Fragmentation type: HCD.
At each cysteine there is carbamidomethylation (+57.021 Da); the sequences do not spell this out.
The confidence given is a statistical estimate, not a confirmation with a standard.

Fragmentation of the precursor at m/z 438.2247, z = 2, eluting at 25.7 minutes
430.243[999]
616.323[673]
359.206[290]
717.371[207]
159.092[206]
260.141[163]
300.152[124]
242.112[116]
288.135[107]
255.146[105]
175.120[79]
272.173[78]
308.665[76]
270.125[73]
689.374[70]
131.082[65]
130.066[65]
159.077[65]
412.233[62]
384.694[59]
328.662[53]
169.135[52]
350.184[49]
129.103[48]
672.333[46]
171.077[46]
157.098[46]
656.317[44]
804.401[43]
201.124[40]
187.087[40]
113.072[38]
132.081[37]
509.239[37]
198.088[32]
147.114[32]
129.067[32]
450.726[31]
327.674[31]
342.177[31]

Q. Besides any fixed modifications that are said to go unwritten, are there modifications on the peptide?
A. No modification to report.

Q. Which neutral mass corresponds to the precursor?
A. It comes to 874.435 Da, via (m/z − 1.00728) × 2.

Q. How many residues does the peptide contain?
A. It contains 8 residues.

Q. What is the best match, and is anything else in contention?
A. ASTWASPR [confident, 99%]

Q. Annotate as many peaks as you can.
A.
| m/z | ion |
|---|---|
| 131.08 | a2 |
| 159.08 | b2 |
| 159.09 | W immonium |
| 175.12 | y1 |
| 242.11 | b3-H2O |
| 255.15 | y2-NH3 |
| 260.14 | TW-CO internal |
| 270.13 | TW-H2O internal |
| 272.17 | y2 |
| 288.14 | TW internal |
| 300.15 | y5-NH3^2 |
| 308.67 | y5^2 |
| 342.18 | y3-NH3 |
| 350.18 | y6-H2O^2 |
| 359.21 | y3 |
| 412.23 | y4-H2O |
| 430.24 | y4 |
| 616.32 | y5 |
| 717.37 | y6 |
| 804.40 | y7 |